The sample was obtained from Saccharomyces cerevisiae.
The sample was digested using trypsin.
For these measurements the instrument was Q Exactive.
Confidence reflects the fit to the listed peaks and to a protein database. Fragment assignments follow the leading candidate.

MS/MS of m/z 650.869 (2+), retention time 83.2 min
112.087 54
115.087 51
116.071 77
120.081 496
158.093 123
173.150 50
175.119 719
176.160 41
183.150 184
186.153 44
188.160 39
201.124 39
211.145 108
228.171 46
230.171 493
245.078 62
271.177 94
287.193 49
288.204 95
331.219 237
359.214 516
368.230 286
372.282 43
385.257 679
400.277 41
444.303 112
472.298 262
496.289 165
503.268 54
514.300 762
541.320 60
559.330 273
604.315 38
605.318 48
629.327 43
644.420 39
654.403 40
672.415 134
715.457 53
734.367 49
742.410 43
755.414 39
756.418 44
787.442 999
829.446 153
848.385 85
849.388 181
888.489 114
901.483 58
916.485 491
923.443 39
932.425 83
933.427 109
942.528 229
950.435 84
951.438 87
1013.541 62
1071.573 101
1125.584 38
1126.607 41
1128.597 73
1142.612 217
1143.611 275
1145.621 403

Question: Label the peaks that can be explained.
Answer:
| m/z | ion |
|---|---|
| 175.119 | y1 +R |
| 288.204 | y2 +I |
| 385.257 | y3 +P |
| 514.300 | y4 +E |
| 629.327 | y5 +D |
| 742.410 | y6 +L |
| 829.446 | y7 +S |
| 942.528 | y8 +I |
| 359.214 | b1 +(+229.16)-E |
| 472.298 | b2 +I |
| 559.330 | b3 +S |
| 672.415 | b4 +L |
| 787.442 | b5 +D |
| 916.485 | b6 +E |
| 1013.541 | b7 +P |
| 158.093 | y1-17 |
| 271.177 | y2-17 |
| 368.230 | y3-17 |
| 496.289 | y4-18 |
| 541.320 | b3-18 |
| 654.403 | b4-18 |
| 331.219 | a1 |
| 444.303 | a2 |
| 644.420 | a4 |
| 888.489 | a6 |
| 183.150 | int. PI-28 |
| 201.124 | int. IS |
| 211.145 | int. PI |
| 245.078 | int. DE |
| 112.087 | imm(R-17) |
| 230.171 | whole tag |

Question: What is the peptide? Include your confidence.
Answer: (+229.16)-EISLDEPIR (99%)

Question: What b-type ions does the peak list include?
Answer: b1, b2, b3, b4, b5, b6 and b7.

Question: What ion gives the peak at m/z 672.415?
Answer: Peak m/z 672.415 -> b4: the first 4 residues (EISL), charge 1+.

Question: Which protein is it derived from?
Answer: RNA cytidine acetyltransferase (KRE33, P53914), residues 467 to 475.